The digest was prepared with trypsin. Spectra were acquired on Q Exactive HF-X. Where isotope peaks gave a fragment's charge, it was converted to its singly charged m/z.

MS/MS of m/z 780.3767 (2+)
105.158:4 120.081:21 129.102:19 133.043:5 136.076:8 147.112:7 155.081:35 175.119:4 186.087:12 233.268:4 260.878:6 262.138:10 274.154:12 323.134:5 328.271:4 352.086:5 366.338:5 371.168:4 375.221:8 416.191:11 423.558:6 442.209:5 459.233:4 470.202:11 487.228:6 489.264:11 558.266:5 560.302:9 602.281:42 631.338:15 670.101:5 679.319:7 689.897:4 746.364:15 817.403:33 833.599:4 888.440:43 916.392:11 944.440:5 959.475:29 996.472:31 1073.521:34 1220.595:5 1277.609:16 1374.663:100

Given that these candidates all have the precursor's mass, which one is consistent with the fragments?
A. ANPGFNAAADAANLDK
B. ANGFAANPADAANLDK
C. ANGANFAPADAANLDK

Candidate A. The counts of b and y ions that match are 16 for A, 10 for B and 10 for C.

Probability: 0.99
Ion assignments:
y1	147.112
y2	262.138
y3	375.221
y4	489.264
y5	560.302
y6	631.338
y7	746.364
y8	817.403
y9	888.440
y10	959.475
y11	1073.521
y12	1220.595
y13	1277.609
y14	1374.663
b2	186.087
b5	487.228
y1-H2O	129.102
y12-NH3++	602.281
y14-NH3++	679.319
b4-NH3	323.134
b5-NH3	470.202
a5	459.233
internal PG	155.081
internal NPGF	416.191
internal PGFNAA	558.266
Imm-F	120.081